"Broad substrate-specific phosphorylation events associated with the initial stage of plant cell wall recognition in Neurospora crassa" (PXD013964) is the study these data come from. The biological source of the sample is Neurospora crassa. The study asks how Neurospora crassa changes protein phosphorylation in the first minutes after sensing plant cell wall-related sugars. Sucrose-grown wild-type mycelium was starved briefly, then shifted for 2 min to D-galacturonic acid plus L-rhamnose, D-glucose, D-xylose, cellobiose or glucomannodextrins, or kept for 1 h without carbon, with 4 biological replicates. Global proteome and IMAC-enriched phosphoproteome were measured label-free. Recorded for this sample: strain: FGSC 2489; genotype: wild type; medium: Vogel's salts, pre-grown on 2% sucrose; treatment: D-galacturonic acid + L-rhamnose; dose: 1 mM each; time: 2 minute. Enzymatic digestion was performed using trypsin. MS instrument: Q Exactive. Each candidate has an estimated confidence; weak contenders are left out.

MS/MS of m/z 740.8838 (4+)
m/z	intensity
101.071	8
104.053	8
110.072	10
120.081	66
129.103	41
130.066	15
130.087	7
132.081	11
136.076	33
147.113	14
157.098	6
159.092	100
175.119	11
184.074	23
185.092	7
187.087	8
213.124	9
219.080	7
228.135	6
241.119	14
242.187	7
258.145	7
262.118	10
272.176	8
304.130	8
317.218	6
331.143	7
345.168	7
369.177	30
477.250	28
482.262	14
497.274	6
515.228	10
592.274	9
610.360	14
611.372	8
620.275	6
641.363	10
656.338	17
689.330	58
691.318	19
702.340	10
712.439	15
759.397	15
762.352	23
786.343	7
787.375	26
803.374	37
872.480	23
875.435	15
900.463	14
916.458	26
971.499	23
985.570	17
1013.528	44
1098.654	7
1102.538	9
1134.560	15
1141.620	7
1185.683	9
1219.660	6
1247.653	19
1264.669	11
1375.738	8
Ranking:
1. QRIEEMLAYLKP(ox)EQLWINPDC(cam)GLK [toss-up]
2. QRIEEMLAYLKPEQLW(ox)INPDC(cam)GLK [toss-up]
What each peak is (first sequence):
a1: 101.07
M immonium: 104.05
y1-H2O: 129.10
y1-NH3: 130.09
Y immonium: 136.08
y1: 147.11
W immonium: 159.09
int IN: 228.14
y2-H2O: 242.19
y3: 317.22
int C(cam)GL: 331.14
y6 2+: 345.17
y4: 477.25
y5: 592.27
b5: 656.34
y6: 689.33
y7-NH3: 786.34
b6: 787.38
y7: 803.37
b7: 900.46
y8: 916.46
b8: 971.50
y9: 1102.54
b9: 1134.56
a10: 1219.66
b10: 1247.65
b11: 1375.74